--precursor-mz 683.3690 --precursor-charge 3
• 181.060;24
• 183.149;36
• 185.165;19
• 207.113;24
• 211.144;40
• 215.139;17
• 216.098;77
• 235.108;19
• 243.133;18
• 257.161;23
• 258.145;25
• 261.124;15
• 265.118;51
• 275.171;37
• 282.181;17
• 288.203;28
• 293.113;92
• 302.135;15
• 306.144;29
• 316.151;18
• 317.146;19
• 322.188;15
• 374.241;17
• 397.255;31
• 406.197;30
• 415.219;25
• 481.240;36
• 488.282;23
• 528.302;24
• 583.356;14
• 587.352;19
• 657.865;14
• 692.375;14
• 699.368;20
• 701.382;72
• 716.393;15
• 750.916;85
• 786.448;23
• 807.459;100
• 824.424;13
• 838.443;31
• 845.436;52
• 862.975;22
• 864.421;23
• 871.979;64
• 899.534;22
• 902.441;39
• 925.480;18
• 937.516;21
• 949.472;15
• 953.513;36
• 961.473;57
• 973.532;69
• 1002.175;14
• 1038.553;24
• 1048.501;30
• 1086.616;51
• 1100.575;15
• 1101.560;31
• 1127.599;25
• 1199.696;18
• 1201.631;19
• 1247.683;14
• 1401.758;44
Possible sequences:
1. AAYELVSDIIKEEVNVQK - high
Mods: none
Monoisotopic mass: 2047.0837 Da
Precursor mass error: +0.7 ppm
Explained intensity: 58%
Backbone bonds with an ion: 15 of 17
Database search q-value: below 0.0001
Protein match: Isoleucine--tRNA ligase (ileS, Q8KFL5)
Protein's organism: Chlorobaculum tepidum
Order taken from the database: Q17-K18
Assigned peaks:
| m/z | ion |
|---|---|
| 807.459 | y14++ |
| 293.113 | internal YE |
| 750.916 | y13++ |
| 701.382 | y12++ |
| 973.532 | y8 |
| 871.979 | y15++ |
| 845.436 | y7 |
| 1086.616 | y9 |
| 265.118 | internal YE-CO |
| 1401.758 | y12 |
| 275.171 | y2 |
| 953.513 | y16++ |
| 406.197 | internal YEL |
| 306.144 | b3 |
| 415.219 | internal LVSD |
| 258.145 | y2-NH3 |
| 207.113 | internal AY-CO |
| 257.161 | y2-H2O |
| 488.282 | y4 |
| 862.975 | y15-H2O++ |
| 699.368 | y6-NH3 |
| 235.108 | internal AY |
| 587.352 | y5 |
| 316.151 | internal SDI |
| 243.133 | internal EL |
| 1199.696 | y10 |
| 215.139 | internal EL-CO |
| 374.241 | y3 |
| 716.393 | y6 |
| 302.135 | internal VSD |
| 692.375 | y12-H2O++ |
| 657.865 | y11++ |
Probably co-isolated: KVNIPSFLVSPGDQIEFR, 3+, precursor 682.70. Ions: y2 322.188, b7 786.448, y7 864.421, b8 899.534, y8 961.473, y9 1048.501

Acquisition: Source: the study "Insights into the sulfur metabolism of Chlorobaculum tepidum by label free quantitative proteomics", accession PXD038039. Sample source (organism): Chlorobaculum tepidum TLS. The sample: material: whole cell lysate; time: 40 hours post incubation. enzyme=trypsin. Fragmentation type: HCD.